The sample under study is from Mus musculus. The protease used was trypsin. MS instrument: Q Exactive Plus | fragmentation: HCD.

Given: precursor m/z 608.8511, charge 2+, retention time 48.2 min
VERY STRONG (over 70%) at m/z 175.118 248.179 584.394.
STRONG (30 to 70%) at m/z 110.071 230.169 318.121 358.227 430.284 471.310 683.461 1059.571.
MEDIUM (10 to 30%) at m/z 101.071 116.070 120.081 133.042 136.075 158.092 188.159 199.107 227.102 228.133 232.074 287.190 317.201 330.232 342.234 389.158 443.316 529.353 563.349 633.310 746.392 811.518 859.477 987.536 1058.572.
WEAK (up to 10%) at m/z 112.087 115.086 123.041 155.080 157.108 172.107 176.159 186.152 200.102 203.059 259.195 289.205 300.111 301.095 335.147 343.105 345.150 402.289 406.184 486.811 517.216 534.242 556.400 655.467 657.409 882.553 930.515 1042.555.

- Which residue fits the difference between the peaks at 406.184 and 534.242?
  The residue mass of glutamine (Q) is 128.059, which matches the gap of 128.058.

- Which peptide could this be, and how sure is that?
  #1 (tmt)-GALLVQAC(cam)R | 99%

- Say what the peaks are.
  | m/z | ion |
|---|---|
| 175.118 | y1 |
| 335.147 | y2 |
| 406.184 | y3 |
| 534.242 | y4 |
| 633.310 | y5 |
| 746.392 | y6 |
| 859.477 | y7 |
| 930.515 | y8 |
| 287.190 | b1 |
| 358.227 | b2 |
| 471.310 | b3 |
| 584.394 | b4 |
| 683.461 | b5 |
| 811.518 | b6 |
| 882.553 | b7 |
| 157.108 | y1-H2O |
| 158.092 | y1-NH3 |
| 318.121 | y2-NH3 |
| 389.158 | y3-NH3 |
| 517.216 | y4-NH3 |
| 259.195 | a1 |
| 330.232 | a2 |
| 443.316 | a3 |
| 556.400 | a4 |
| 655.467 | a5 |
| 172.107 | internal QA-CO |
| 200.102 | internal QA |
| 228.133 | internal VQ |
| 232.074 | internal AC(cam) |
| 101.071 | immonium Q |
| 112.087 | immonium R-NH3 |
| 133.042 | immonium C(cam) |
| 230.169 | cleaved tag |